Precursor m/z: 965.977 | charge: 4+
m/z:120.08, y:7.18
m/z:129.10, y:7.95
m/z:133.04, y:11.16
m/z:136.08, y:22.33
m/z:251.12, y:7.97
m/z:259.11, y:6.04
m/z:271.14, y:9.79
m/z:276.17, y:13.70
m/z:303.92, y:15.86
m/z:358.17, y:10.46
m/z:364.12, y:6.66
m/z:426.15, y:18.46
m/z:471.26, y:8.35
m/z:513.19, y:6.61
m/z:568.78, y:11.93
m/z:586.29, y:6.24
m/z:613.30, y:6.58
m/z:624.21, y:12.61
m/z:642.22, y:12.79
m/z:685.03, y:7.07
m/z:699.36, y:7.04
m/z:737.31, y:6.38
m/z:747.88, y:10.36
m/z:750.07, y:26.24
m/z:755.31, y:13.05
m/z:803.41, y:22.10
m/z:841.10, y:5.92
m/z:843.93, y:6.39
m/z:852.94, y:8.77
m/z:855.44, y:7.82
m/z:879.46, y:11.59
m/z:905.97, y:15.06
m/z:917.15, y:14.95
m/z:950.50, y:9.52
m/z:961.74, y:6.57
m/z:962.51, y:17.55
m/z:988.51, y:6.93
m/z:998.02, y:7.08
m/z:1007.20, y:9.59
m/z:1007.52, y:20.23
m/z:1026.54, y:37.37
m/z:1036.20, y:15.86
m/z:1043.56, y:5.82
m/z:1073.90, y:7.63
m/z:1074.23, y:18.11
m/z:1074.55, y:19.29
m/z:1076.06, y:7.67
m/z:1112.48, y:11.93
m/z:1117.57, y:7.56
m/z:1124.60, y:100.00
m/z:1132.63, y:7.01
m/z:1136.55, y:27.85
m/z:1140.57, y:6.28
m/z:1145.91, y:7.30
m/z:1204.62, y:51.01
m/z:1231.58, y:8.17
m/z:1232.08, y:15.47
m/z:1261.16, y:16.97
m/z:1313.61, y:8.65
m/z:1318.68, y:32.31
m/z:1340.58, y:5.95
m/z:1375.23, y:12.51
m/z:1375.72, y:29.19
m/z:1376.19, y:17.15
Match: M[Oxidation]FMSELSGNVIDIC[Carbamidomethyl]PVGALTSKPYAFTARPWETR, probability 0.70; alternatively MFM[Oxidation]SELSGNVIDIC[Carbamidomethyl]PVGALTSKPYAFTARPWETR, probability 0.30
Localization is not certain.
Source protein: NADH-ubiquinone oxidoreductase 75 kDa subunit, mitochondrial (Ndufs1, Q91VD9); Residues: 213-246; Taxon: Mus musculus; Observed mass: 3859.879 Da
Peak annotations (first sequence):
120.08 → imm(F)
133.04 → imm(C(cam))
136.08 → imm(Y)
259.11 → int SGN
271.14 → int GNV
276.17 → y2
358.17 → int SGNV
426.15 → b3
513.19 → b4
624.21 → b5-H2O
642.22 → b5
699.36 → y11++
737.31 → b6-H2O
747.88 → y12++
750.07 → y20+++
755.31 → b6
803.41 → y21+++
841.10 → y22+++
855.44 → y14++
879.46 → y23+++
905.97 → y15++
917.15 → y24+++
961.74 → p-NH3++++
962.51 → y16++
998.02 → y17++
1007.20 → y27+++
1026.54 → y18++
1036.20 → y28+++
1073.90 → y29+++
1074.23 → y29+++ isotope
1076.06 → y19++
1112.48 → b10
1124.60 → y20++
1145.91 → y31+++
1204.62 → y21++
1261.16 → y22++
1318.68 → y23++
1340.58 → b12
1375.23 → y24++

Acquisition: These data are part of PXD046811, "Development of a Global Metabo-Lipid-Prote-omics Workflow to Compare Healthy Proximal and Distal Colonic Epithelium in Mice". Organism of origin: Mus musculus. Experimental condition: genotype: wild type; health: healthy. The sample was digested using trypsin. For these measurements the instrument was Q Exactive HF-X and fragmentation was done by HCD.